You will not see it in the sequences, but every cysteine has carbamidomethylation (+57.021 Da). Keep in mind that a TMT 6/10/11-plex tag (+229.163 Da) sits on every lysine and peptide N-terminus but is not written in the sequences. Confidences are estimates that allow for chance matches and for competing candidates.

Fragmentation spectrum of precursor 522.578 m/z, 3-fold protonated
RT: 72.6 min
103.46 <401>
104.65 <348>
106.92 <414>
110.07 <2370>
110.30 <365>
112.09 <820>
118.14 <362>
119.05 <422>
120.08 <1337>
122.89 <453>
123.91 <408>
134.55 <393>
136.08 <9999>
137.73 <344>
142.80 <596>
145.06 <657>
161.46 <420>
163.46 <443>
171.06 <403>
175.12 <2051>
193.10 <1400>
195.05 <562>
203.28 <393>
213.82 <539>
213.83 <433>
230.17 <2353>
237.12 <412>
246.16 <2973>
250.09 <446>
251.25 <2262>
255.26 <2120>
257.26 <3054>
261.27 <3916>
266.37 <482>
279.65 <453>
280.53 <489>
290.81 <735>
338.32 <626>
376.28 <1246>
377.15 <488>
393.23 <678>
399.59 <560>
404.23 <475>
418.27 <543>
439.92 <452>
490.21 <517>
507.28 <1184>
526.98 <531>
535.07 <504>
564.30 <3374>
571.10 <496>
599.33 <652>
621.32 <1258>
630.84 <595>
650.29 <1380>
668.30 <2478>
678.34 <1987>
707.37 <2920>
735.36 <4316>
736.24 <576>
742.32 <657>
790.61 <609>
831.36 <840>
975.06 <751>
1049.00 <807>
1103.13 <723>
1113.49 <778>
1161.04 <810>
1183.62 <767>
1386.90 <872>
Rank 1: YGGGGGGYGSYDAR
Match probability: 0.99
Other possibilities: none in contention
Modifications: only the fixed ones
Explained intensity: 47%
Backbone bonds with an ion: 9 of 13
Protein: RNA-binding protein 4 (MGAL_10B084481, A0A8B6FIE8)
Position in protein: 169-182
Species: Mytilus galloprovincialis
Neutral mass: 1564.712 Da
Peak identities: Imm-R-NH3 = 112.09 | Imm-Y = 136.08 | y1+ = 175.12 | intact tag = 230.17 | y2+ = 246.16 | b1+ = 393.23 | b3+ = 507.28 | b4+ = 564.30 | b5+ = 621.32 | y6-H2O+ = 650.29 | y6+ = 668.30 | b6+ = 678.34 | a7+ = 707.37 | b7+ = 735.36 | y7+ = 831.36

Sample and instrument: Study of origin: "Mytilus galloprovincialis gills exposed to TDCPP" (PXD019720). The sample was taken from Mytilus galloprovincialis. The sample: run type: fraction series; material: gills; mixed conditions: control, solvent control (acetone) and TDCPP 10 µg/L at 7 and 28 days; extract: high pH reversed-phase peptide fraction; fraction: fraction 2. Proteins were subjected to digestion with trypsin. Instrument | LTQ Orbitrap Elite.